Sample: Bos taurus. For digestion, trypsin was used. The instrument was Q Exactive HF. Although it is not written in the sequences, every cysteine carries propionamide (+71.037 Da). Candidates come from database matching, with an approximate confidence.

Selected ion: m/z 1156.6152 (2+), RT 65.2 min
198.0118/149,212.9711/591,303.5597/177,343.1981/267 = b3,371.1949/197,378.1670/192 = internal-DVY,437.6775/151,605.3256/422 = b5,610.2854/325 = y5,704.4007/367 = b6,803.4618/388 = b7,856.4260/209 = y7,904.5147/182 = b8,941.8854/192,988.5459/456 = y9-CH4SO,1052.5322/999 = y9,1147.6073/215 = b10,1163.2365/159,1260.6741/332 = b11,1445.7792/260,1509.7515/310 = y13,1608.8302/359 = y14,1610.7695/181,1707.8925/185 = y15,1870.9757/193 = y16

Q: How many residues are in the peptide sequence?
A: Number of residues: 20.

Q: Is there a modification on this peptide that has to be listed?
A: Yep: oxidation on M17.

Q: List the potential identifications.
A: VKDVYVVTDQIPVFVTM[Oxidation]SQK, probability 0.99

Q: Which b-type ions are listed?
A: b3, b5, b6, b7, b8, b10 and b11.

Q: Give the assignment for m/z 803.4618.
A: m/z 803.4618 corresponds to b7, i.e. the first 7 residues (VKDVYVV), charge 1+.

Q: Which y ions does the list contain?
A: y5, y7, y9, y13, y14, y15 and y16.

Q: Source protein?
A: Transmembrane glycoprotein NMB (GPNMB, A0AAA9T0T2), residues 248 to 267.